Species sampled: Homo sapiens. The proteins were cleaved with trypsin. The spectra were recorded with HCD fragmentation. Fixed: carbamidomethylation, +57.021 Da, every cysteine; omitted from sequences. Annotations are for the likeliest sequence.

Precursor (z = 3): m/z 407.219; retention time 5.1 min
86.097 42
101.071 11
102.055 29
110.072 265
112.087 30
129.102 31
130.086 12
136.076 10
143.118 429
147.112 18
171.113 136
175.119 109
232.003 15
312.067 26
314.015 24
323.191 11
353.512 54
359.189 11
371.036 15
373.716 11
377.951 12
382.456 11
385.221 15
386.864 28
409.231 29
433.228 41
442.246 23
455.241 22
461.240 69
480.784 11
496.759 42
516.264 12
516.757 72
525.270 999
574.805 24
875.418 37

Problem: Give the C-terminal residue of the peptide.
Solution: Arginine (R)

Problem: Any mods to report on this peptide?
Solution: The answer is no.

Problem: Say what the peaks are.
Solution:
175.12 y1
409.23 y3
461.24 y8++
496.76 y9++
525.27 y10++
574.81 y11++
171.11 b2
516.76 y10-NH3++
143.12 a2
101.07 immonium Q
110.07 immonium H
112.09 immonium R-NH3

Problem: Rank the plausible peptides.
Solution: AVGAGNQGRPHR
Certainty: 0.99